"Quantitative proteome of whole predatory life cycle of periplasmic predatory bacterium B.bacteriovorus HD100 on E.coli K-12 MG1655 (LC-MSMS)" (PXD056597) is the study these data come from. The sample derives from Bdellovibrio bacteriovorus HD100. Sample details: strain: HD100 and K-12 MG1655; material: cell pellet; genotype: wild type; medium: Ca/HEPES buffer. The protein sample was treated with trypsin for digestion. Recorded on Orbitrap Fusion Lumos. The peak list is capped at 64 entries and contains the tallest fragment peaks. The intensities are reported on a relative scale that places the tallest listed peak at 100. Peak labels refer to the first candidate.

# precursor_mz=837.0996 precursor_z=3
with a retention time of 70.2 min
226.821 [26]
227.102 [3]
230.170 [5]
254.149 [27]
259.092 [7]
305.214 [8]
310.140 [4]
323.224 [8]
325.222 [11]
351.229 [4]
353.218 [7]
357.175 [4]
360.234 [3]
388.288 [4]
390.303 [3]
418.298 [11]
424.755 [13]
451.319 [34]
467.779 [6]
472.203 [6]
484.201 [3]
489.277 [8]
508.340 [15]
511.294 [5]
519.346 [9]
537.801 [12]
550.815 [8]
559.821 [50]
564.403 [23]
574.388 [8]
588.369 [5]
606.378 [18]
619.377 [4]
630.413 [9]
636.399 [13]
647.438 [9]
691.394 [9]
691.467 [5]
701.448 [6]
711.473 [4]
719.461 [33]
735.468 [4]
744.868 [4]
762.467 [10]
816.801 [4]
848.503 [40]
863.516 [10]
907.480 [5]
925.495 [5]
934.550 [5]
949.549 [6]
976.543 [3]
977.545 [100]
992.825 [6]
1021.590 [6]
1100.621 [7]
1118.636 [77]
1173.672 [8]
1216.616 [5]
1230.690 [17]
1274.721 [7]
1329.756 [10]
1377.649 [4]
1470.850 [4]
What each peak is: 451.319 = y1, 508.340 = y2, 636.399 = y3, 735.468 = y4, 691.394 = b4, 925.495 = b6, 1216.616 = b8, 619.377 = y3-NH3, 907.480 = b6-H2O, 305.214 = tag ion
Best match: [TMTpro]-TDGIFSYQC[Carbamidomethyl]PETAVQGK[TMTpro] [strong, 90%]
Modified residues: a TMTpro tag on the N-terminus, carbamidomethylation on C9 and a TMTpro tag on K17
Elemental formula: C98[13C]14H175N23[15N]4O35S
Precursor mass error: -1.8 ppm
Matched intensity: 13%
Bond coverage: 7 of 16
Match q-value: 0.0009
Protein: EfeO-type cupredoxin-like domain-containing protein (Bd0792, Q6MPQ5)
Position in protein: 117-133
Organism: Bdellovibrio bacteriovorus
Neutral mass: 2508.277 Da
Residues whose order the peaks leave open: T1-I4, F5-S6, Y7-Q8, C9-A13